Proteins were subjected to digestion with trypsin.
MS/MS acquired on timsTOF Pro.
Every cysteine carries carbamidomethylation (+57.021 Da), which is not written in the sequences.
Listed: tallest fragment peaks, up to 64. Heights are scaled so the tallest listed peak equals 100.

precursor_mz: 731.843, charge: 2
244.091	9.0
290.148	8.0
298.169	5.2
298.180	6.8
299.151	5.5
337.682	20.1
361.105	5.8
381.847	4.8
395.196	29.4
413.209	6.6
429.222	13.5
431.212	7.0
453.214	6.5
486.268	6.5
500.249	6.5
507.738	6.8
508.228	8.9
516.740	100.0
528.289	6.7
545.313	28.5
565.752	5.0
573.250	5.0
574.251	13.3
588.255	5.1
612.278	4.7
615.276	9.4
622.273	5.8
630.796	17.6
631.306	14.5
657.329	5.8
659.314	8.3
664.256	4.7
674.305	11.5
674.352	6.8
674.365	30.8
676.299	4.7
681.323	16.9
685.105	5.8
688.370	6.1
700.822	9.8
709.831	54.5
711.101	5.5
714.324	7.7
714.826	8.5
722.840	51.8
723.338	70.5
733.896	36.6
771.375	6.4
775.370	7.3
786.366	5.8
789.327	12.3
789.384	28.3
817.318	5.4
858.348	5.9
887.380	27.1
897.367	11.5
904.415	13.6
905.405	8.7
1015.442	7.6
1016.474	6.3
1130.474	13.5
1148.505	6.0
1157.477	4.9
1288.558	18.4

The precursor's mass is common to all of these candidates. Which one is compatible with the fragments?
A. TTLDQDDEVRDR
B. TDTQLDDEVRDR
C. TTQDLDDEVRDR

Answer: A
Matched b and y ions by option: 14 for A, 10 for B and 11 for C.

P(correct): 0.99
Annotated peaks: 244.09: int(DQ); 290.15: y(2)+; 298.18: b(3)-H2O+; 395.20: y(6)++; 413.21: b(4)-H2O+; 429.22: y(3)-NH3+; 431.21: b(4)+; 500.25: int(DEVR); 507.74: y(8)-H2O++; 508.23: y(8)-NH3++; 516.74: y(8)++; 528.29: y(4)-NH3+; 545.31: y(4)+; 574.25: y(9)++; 622.27: y(10)-NH3++; 630.80: y(10)++; 657.33: y(5)-NH3+; 674.31: b(6)+; 674.35: y(5)+; 681.32: y(11)++; 722.84: p-H2O++; 723.34: p-NH3++; 771.38: y(6)-H2O+; 789.33: b(7)+; 789.38: y(6)+; 887.38: y(7)-NH3+; 904.42: y(7)+; 1015.44: y(8)-NH3+; 1130.47: y(9)-NH3+; 1288.56: b(11)+